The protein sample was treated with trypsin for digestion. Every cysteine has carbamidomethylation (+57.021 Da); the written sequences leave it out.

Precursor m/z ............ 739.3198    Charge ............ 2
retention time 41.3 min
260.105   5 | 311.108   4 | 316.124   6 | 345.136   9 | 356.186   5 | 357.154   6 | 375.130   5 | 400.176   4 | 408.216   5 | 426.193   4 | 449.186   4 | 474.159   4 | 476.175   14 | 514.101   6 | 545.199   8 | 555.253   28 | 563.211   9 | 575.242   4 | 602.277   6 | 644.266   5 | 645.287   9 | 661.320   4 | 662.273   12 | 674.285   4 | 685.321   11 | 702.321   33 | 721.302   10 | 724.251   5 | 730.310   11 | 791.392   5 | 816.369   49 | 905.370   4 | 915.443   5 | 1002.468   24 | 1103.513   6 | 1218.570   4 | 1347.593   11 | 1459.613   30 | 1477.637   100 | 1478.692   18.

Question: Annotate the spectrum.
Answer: 260.11 is b3; 345.14 is GADT internal; 375.13 is b4; 400.18 is y6-NH3 2+; 408.22 is y3; 476.18 is b5; 545.20 is b6-H2O; 555.25 is y4; 563.21 is b6; 644.27 is b7-H2O; 645.29 is y11 2+; 662.27 is b7; 702.32 is y5; 730.31 is p-H2O 2+; 816.37 is y6; 905.37 is b9-H2O; 915.44 is y7; 1002.47 is y8; 1103.51 is y9; 1218.57 is y10; 1477.64 is p

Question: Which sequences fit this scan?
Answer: MGADTSVNFM[Oxidation]NFK [very strong]

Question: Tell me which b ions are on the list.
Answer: b3, b4, b5, b6 and b7.

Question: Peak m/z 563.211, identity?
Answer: That peak, m/z 563.211, is b6: the first 6 residues (MGADTS), charge 1+.